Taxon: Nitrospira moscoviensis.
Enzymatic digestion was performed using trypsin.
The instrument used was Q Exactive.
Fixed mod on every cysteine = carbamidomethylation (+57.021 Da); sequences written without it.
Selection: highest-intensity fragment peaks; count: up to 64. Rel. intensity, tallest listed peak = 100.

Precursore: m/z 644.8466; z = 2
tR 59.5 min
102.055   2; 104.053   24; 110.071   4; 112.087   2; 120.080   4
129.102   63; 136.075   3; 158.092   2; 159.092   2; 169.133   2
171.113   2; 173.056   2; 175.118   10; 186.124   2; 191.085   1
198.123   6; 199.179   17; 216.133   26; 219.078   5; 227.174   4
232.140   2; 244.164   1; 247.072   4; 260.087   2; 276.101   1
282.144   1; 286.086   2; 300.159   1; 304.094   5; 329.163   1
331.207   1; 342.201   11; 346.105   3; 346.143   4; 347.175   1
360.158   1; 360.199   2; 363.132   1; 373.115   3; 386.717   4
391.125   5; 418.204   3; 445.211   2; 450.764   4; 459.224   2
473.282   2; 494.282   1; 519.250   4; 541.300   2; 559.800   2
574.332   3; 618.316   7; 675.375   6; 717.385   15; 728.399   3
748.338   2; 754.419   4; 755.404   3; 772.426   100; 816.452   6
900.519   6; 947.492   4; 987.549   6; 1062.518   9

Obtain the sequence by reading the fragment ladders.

With a charge of 2+, the precursor at m/z 644.8466 amounts to 1287.679 Da as a neutral molecule.

For the y series, read from the C-terminus and start from water plus a proton (19.018):
y1 175.118: +156.100 = R
y? 418.204: +243.086 = perhaps D + Q, or E + N, or G + W (order unknown)
y? 519.250: +101.046 = T
y? 618.316: +99.066 = V
y? 717.385: +99.069 = V
y? 816.452: +99.067 = V
y? 947.492: +131.040 = M
y? 1062.518: +115.026 = D
From the last y ion up to MH+: 226.17 = tentatively L/I + L/I

From the N-terminus, the b series, with one proton (1.007) as its origin:
b2 227.174: +226.167 = tentatively L/I + L/I
b3 342.201: +115.027 = D

Partial sequence: [226.167]DMVVVT[243.086]R.

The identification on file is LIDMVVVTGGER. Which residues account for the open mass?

Gap 226.167 -> LI (226.168)
Gap 243.086 -> GGE (243.086)
Whole peptide: calculated 1287.686 Da, measured 1287.679.

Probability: 99%
Annotation:
- 175.12: y1
- 418.20: y4
- 519.25: y5
- 618.32: y6
- 717.39: y7
- 816.45: y8
- 947.49: y9
- 1062.52: y10
- 227.17: b2
- 342.20: b3
- 158.09: y1-NH3
- 199.18: a2
- 346.14: internal DMV
- 360.16: internal IDM
- 445.21: internal DMVV
- 459.22: internal IDMV
- 102.06: Imm-E
- 104.05: Imm-M
- 112.09: Imm-R-NH3